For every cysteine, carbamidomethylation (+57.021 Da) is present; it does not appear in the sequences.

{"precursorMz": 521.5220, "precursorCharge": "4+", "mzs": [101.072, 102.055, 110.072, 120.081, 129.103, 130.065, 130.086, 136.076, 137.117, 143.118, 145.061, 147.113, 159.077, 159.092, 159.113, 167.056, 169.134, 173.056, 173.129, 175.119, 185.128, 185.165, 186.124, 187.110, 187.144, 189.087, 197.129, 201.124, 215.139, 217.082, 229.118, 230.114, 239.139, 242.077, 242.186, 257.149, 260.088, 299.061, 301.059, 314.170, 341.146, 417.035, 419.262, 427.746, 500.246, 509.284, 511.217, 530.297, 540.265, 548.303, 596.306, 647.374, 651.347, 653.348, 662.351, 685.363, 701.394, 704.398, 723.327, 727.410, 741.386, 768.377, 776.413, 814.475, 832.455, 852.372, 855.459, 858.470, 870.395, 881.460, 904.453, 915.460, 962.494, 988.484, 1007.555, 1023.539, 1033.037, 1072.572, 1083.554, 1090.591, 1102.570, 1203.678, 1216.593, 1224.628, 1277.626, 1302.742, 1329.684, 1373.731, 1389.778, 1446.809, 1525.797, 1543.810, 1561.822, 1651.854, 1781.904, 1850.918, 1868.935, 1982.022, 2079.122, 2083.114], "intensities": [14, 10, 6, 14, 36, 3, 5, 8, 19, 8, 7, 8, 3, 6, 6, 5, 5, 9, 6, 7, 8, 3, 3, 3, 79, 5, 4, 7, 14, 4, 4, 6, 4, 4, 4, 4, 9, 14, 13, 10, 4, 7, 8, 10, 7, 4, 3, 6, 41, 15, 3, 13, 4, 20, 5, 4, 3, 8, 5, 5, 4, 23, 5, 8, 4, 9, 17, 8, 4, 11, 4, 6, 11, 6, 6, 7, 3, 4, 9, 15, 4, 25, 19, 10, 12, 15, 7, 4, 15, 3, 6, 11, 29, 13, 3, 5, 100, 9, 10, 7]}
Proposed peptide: TLSENR(+10.01)PEEK(+8.01)LDLPEER(+10.01) (99%)
Calculated monoisotopic mass: 2082.0587 Da | Error: +0.1 ppm | Matched intensity: 35% | Backbone bonds with an ion: 10 of 16 | Protein's organism: Gallus gallus | Observed mass: 2082.059 Da
Assigned peaks: y1 (185.128) | y2 (314.170) | y4 (540.265) | y5 (653.348) | y6 (768.377) | y7 (881.460) | y8^2+ (509.284) | y14 (1781.904) | y15 (1868.935) | y16 (1982.022) | b2 (215.139) | b13 (1543.810) | y15-18 (1850.918) | b2-18 (197.129) | b13-18 (1525.797) | a2 (187.144) | immonium E (102.055)

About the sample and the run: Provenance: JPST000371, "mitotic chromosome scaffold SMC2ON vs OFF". The sample derives from Gallus gallus. Sample conditions: material: mitotic chromosome scaffold; silac mix: SMC2 on versus SMC2 off. The sample was digested using trypsin. Which instrument? LTQ Orbitrap Velos.